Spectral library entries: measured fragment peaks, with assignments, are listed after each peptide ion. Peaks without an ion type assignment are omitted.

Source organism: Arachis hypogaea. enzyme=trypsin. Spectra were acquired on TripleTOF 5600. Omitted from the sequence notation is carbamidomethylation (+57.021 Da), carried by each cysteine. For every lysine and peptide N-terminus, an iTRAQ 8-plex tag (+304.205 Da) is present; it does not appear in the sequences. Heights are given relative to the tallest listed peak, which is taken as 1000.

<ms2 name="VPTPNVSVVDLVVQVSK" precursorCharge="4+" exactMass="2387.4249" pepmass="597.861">
<Mz>187.11 199.11 212.10 215.10 311.17 314.17 376.29 401.21 404.28 427.25 451.32 538.35 584.36 602.38 637.41 747.46 748.45 765.48 813.48 864.55 981.57 999.58 1080.63</Mz>
<relInt>54 39 216 43 90 48 101 76 1000 46 242 397 106 218 135 38 41 60 120 63 47 36 35</relInt>
<annotation>"internal VS" "internal PT" "internal PN" "internal VD" "internal PNV" "internal VVD" "a1" "internal SVVD" "b1" "internal VVDL" "y1" "y2" "b3-H2O" "b3" "y3" "y4-H2O" "y4-NH3" "y4" "b5" "y5" "b7-H2O" "b7" "b8-H2O"</annotation>
</ms2>
Assignment confidence: 0.99